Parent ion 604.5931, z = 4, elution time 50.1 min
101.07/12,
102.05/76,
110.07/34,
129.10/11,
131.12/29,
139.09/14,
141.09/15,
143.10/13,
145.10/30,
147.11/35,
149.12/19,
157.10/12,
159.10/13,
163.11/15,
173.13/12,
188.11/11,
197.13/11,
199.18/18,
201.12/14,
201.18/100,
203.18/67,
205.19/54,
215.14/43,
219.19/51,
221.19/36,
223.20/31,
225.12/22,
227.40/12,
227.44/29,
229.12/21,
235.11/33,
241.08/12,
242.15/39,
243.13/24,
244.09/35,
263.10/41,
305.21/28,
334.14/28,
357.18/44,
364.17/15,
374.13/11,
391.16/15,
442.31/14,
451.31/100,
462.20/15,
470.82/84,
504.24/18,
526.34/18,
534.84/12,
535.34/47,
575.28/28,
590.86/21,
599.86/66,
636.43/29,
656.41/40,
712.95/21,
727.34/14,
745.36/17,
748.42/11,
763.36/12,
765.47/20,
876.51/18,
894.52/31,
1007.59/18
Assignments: {"y1 +K[iTRAQ8plex]": 451.31, "y2(2+) +K[iTRAQ8plex]": 442.31, "y3(2+) +G": 470.82, "y4(2+) +E": 535.34, "y5(2+) +E": 599.86, "y6(2+) +L": 656.41, "y7(2+) +L": 712.95, "b2 +LQ": 242.15, "b3 +D": 357.18, "b4 +F": 504.24, "b5 +A": 575.28, "b7 +ST": 763.36, "y4-18(2+)": 526.34, "y5-18(2+)": 590.86, "b2-17": 225.12, "b7-18": 745.36, "internal QDF": 391.16, "internal QDFA": 462.20, "immonium Q": 101.07, "immonium E": 102.05, "whole tag": 305.21}
Call: LQDFASTVELLEEGK[iTRAQ8plex]K[iTRAQ8plex]
Confidence in the match: 99%
Also possible: none
Modified residues: an iTRAQ 8-plex tag on K15 and an iTRAQ 8-plex tag on K16
Chemical formula: C94[13C]14H179N25[15N]2O34
Precursor mass error: -3.5 ppm
Backbone bonds with an ion: 12 of 15
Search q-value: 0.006
From protein: Myosin-11 (MYH11, A0A452E5B5)
Order taken from the database: L1-Q2, S6-T7, V8-E9

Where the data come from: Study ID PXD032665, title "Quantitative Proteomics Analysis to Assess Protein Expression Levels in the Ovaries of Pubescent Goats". Sample from Capra hircus. Experimental condition: strain: Anhui white goat; material: ovary; itraq mix: prepubertal and pubertal ovaries. The digestion used trypsin. For these measurements the instrument was Q Exactive HF.